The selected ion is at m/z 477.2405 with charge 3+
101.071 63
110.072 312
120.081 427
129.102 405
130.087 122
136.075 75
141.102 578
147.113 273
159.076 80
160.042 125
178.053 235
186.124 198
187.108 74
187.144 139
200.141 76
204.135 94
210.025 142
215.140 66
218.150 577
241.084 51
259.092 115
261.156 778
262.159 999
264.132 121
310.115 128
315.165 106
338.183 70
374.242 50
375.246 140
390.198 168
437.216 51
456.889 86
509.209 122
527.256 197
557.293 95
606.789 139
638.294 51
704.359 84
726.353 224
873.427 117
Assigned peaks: 101.071 [imm. Q], 110.072 [imm. H], 120.081 [imm. F], 129.102 [y1-18], 130.087 [y1-17], 147.113 [y1], 186.124 [b1], 200.141 [y2-18], 218.150 [y2], 241.084 [int(EE-18)], 259.092 [int(EE)], 264.132 [y5^2], 310.115 [int(HGD)], 315.165 [b2], 390.198 [y4], 437.216 [y8^2], 527.256 [y5], 557.293 [b4], 606.789 [b10^2], 638.294 [y6-17], 704.359 [b5], 726.353 [y7], 873.427 [y8]
Proposed peptide: [Carbamidomethyl]-KEEIFAQHGDAK, 0.40 / K[Carbamidomethyl]EEIFAQHGDAK, 0.30 / KE[Carbamidomethyl]EIFAQHGDAK, 0.15
Positional isomers that this scan does not fully resolve.
Source protein: Small ribosomal subunit protein uS15 (rpsO, A5FJZ2)
Residues: 8-19
Species: Flavobacterium johnsoniae
Neutral mass: 1428.700 Da

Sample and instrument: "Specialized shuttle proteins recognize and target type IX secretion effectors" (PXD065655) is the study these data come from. Sample: Flavobacterium johnsoniae. Experimental condition: strain: CJ1827 (streptomycin-resistant derivative of ATCC 17061); material: cell lysate; medium: Casitone Yeast Extract (CYE); extract: anti-GFP co-immunoprecipitation after DSSO cross-linking. Proteolytic enzyme: trypsin. MS/MS acquired on Q Exactive Plus. Fragment m/z values are singly charged equivalents where a charge could be assigned, and as recorded otherwise.